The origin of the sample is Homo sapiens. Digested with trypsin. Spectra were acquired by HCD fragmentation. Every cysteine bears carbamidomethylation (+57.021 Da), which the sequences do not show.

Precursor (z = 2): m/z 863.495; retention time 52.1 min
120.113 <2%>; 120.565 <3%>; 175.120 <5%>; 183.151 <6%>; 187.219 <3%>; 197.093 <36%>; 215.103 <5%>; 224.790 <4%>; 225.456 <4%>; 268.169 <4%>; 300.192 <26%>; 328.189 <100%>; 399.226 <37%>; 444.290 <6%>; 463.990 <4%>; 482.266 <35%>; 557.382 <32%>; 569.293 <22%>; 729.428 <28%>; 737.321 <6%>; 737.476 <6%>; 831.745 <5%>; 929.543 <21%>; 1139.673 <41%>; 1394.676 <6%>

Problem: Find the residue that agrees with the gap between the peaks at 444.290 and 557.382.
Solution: A difference of 113.092 is observed; it matches leucine or isoleucine (L/I), residue mass 113.084.

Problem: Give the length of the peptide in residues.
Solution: Peptide length = 17 residues.

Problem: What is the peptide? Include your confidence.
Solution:
* (ac)-TALATSPITVGDLGIVR, 99%

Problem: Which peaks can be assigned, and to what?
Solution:
mz,ion
175.12,y1
197.09,b2-H2O
215.10,b2
300.19,a3
328.19,b3
399.23,b4
444.29,y4
482.27,b5-H2O
557.38,y5
569.29,b6-H2O
729.43,y7
929.54,y9
1139.67,y11

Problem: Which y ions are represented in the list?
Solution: y1, y4, y5, y7, y9 and y11.

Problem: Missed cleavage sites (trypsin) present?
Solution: Count: 0.

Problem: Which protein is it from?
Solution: Probable splicing factor YJU2B (YJU2B, P13994), residues 281 to 297.

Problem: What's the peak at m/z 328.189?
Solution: For m/z 328.189, the assignment is b3: the first 3 residues (TAL), charge 1+.